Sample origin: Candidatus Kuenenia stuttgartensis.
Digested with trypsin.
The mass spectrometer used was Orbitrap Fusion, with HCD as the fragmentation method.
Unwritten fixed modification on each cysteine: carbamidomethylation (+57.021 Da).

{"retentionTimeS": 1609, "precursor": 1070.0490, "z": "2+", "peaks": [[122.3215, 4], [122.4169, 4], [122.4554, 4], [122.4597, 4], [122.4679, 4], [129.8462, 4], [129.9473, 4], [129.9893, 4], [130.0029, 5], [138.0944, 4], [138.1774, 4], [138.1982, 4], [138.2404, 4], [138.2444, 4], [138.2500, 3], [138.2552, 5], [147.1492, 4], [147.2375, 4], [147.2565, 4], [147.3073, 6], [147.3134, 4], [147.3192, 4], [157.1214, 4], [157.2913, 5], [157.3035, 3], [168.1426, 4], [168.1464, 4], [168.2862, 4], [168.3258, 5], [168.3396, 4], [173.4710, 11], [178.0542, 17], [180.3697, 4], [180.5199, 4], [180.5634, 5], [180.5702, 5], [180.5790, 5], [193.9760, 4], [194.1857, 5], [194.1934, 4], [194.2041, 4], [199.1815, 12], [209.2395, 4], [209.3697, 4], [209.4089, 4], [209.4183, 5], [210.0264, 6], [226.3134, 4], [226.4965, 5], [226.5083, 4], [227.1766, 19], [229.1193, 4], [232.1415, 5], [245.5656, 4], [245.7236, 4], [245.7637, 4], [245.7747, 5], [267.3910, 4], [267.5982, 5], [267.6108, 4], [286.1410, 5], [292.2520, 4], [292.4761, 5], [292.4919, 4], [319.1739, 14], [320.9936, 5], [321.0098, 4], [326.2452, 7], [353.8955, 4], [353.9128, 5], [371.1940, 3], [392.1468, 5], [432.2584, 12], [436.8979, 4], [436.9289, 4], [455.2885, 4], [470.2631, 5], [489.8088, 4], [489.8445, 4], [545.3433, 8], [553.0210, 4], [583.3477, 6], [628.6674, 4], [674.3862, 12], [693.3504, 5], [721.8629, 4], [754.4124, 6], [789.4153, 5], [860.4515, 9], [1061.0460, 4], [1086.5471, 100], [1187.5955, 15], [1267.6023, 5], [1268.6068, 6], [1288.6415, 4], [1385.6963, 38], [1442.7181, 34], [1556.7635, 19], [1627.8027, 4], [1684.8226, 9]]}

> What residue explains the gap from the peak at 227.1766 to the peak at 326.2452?
For a gap of 99.0686, the match is valine (V), with residue mass 99.0684.

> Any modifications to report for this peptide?
No, none to report.

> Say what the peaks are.
y2 +GR: 232.1415
y3 +S: 319.1739
y4 +L: 432.2584
y5 +I: 545.3433
y6 +E: 674.3862
y7 +D: 789.4153
y8 +A: 860.4515
y10 +PE: 1086.5471
y11 +T: 1187.5955
y12 +T: 1288.6415
y13 +P: 1385.6963
y13++: 693.3504
y14 +G: 1442.7181
y14++: 721.8629
y15 +N: 1556.7635
y16 +A: 1627.8027
y17 +G: 1684.8226
b2 +LI: 227.1766
b3 +V: 326.2452
b4 +E: 455.2885
b6 +GA: 583.3477
b8 +NG: 754.4124
a2: 199.1815
p-H2O++: 1061.0460
internal VE: 229.1193
internal VEG: 286.1410

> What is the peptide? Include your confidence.
LIVEGANGPTTPEADEILSGR - high, 99%

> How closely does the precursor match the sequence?
The calculated value is m/z 1070.0500, and the resulting error is -1.0 ppm.

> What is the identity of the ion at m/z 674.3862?
m/z 674.3862 represents y6, namely the last 6 residues (EILSGR), charge 1+.